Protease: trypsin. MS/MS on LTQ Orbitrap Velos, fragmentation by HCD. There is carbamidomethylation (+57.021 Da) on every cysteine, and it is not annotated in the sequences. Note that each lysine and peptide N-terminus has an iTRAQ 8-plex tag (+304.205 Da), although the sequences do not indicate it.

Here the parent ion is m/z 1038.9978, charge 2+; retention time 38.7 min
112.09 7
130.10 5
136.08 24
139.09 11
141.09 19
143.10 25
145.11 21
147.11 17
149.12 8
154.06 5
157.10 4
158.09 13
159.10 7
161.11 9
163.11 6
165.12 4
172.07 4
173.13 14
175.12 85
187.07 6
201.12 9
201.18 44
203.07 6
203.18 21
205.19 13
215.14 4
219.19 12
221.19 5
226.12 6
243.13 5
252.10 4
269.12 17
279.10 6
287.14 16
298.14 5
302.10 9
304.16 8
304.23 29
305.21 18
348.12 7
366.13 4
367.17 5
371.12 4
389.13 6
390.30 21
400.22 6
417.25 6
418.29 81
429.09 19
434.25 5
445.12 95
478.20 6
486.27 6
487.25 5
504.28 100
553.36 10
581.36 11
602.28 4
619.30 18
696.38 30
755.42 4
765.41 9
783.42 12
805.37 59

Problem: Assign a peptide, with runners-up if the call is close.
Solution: LYDSVSSTDGEDSLER
Certainty: very strong, 99%

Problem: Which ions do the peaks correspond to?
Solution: 112.09 is imm R-NH3; 136.08 is imm Y; 158.09 is y1-NH3; 173.13 is int. SL-CO; 175.12 is y1; 187.07 is int. GE; 201.12 is int. SL; 203.07 is int. DS; 215.14 is int. LE-CO; 243.13 is int. LE; 279.10 is int. YD; 287.14 is y2-NH3; 302.10 is int. DGE; 304.16 is y2; 305.21 is whole tag; 348.12 is int. YDS-H2O; 366.13 is int. YDS; 389.13 is int. GEDS; 390.30 is a1; 400.22 is y3-NH3; 417.25 is y3; 418.29 is b1; 486.27 is y4-H2O; 487.25 is y4-NH3; 504.28 is y4; 553.36 is a2; 581.36 is b2; 602.28 is y5-NH3; 619.30 is y5; 696.38 is b3; 755.42 is a4; 765.41 is b4-H2O; 783.42 is b4; 805.37 is y7